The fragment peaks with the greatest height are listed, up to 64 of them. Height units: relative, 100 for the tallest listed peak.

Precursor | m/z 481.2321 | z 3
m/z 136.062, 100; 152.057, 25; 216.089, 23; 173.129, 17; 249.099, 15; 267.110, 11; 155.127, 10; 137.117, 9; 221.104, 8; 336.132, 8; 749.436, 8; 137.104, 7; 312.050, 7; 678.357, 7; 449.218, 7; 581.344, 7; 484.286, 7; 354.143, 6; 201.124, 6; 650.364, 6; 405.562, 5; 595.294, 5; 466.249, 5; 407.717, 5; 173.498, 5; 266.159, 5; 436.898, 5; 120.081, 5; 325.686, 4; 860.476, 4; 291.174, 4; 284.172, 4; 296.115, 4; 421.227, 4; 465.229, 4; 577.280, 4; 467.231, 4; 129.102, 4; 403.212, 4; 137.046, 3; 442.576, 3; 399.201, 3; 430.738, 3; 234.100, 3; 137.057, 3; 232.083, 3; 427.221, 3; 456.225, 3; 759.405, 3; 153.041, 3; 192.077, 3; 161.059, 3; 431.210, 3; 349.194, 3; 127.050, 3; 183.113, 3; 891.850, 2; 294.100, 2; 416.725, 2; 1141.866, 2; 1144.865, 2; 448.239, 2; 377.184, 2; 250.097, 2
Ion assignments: 155.127 = y1 +K(+8.01), 284.172 = y2 +E, 484.286 = y4 +SL, 581.344 = y5 +P, 291.174 = y5^2+, 267.110 = b2 +EH, 354.143 = b3 +S, 467.231 = b4 +L, 595.294 = b5 +Q, 137.117 = y1-H2O, 266.159 = y2-H2O, 650.364 = y6-H3PO4, 325.686 = y6-H3PO4^2+, 749.436 = y7-H3PO4, 249.099 = b2-H2O, 336.132 = b3-H2O, 449.218 = b4-H2O, 577.280 = b5-H2O, 427.221 = PSLE internal, 466.249 = HSLQ internal
Best candidate: EHSLQVS(+79.97)PSLEK(+8.01)
Match confidence: 0.99
PTMs: phosphorylation on S7 and a heavy SILAC label on K12 | Formula: C52[13C]6H97N14[15N]2O24P | Precursor mass error: +0.2 ppm | Matched intensity: 29% | Backbone bonds with an ion: 8 of 11 | From protein: Kinesin-like protein KIF20A (KIF20A, O95235) | Protein positions: 526-537 | Precursor neutral mass: 1440.674 Da

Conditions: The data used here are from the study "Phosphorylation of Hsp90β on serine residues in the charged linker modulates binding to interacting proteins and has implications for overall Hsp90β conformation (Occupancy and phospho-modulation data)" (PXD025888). Organism(s): Homo sapiens. Acquisition instrument: Orbitrap Fusion.